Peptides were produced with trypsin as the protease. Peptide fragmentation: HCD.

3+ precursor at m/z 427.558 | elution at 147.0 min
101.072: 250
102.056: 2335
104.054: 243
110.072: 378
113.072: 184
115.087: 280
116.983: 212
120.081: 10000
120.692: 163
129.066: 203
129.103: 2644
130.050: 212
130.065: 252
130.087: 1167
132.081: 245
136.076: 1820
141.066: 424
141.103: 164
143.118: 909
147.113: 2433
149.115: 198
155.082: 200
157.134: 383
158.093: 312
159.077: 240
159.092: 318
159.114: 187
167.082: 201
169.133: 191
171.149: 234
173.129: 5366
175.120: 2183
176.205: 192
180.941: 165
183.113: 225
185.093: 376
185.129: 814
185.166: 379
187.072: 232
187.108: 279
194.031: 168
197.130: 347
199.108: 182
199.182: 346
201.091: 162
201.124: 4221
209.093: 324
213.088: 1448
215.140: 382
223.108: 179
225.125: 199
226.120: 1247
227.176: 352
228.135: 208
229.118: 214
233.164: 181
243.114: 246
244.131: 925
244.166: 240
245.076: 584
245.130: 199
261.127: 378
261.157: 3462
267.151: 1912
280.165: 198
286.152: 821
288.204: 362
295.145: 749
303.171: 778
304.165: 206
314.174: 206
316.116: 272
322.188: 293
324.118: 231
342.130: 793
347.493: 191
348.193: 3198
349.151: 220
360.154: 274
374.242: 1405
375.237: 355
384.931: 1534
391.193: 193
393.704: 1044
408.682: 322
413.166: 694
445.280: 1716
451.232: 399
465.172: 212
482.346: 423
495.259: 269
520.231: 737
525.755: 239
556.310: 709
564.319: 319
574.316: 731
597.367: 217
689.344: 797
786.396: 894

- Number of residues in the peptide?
  Length: 11 residues.

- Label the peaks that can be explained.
  - immonium F, 120.081
- a2, 173.129
- b2, 201.124
- y2, 261.157
- b3, 348.193
- y1-H2O, 129.103
- y1, 147.113
- immonium E, 102.056
- FF-CO internal, 267.151
- y4, 445.280
- PD internal, 213.088
- y3, 374.242
- y1-NH3, 130.087
- y7^2+, 393.704
- y2-NH3, 244.131
- y7, 786.396
- AI internal, 185.129
- y6, 689.344
- PDE internal, 342.130
- FF internal, 295.145
- y5, 574.316
- y5-H2O, 556.310
- PDEA internal, 413.166
- DE internal, 245.076
- AI-CO internal, 157.134
- PD-CO internal, 185.093
- FPD internal, 360.154
- DEA internal, 316.116
- b4, 495.259
- PDE-H2O internal, 324.118
- b2-H2O, 183.113
- IN internal, 228.135
- EAI internal, 314.174
- FP internal, 245.130

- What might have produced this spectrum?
  SLFFPDEAINK, very high, 99%

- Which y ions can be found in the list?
  y1, y2, y3, y4, y5, y6 and y7.